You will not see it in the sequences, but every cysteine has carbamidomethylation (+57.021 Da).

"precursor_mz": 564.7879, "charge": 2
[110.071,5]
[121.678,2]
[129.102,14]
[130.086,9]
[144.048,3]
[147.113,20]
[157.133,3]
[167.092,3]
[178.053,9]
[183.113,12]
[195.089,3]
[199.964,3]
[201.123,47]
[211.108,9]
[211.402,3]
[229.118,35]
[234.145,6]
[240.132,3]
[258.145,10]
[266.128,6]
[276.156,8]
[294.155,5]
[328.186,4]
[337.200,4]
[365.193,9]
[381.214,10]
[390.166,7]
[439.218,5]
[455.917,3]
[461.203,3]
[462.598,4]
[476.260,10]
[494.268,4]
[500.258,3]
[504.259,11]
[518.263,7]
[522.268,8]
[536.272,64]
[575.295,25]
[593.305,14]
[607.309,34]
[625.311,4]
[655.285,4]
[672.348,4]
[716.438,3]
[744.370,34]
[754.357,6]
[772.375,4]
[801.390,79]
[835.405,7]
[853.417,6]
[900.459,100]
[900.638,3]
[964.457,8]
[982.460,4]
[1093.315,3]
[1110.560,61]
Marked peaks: 110.071 (imm(H)), 129.102 (y1-18), 130.086 (y1-17), 147.113 (y1), 167.092 (int(GH-28)), 195.089 (int(GH)), 201.123 (a2), 211.108 (b2-18), 229.118 (b2), 258.145 (y2-18), 276.156 (y2), 294.155 (int(VGH)), 328.186 (b3), 365.193 (int(VGHA)), 390.166 (int(PYE)), 439.218 (y3), 461.203 (int(APYE)), 504.259 (b5-18), 518.263 (y4-18), 522.268 (b5), 536.272 (y4), 575.295 (b6-18), 593.305 (b6), 607.309 (y5), 672.348 (b7-18), 744.370 (y6), 801.390 (y7), 835.405 (b8-18), 853.417 (b8), 900.459 (y8), 964.457 (b9-18), 982.460 (b9)
Candidate: EVVGHAPYEK
Chance of being right: 0.99
Calculated mass: 1127.5611 Da; Cleavages seen: 8 of 9; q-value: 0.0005; Taxon: Drosophila melanogaster

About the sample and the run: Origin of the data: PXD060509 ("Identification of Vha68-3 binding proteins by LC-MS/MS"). The specimen is from Drosophila melanogaster. Conditions of this sample: strain: S2 cell line; material: cells; extract: anti-HA immunoprecipitate, in-gel digest. Enzyme used for proteolysis: trypsin. MS instrument: Orbitrap Fusion Lumos. Fragment peaks have been charge-reduced to 1+ wherever their charge could be determined.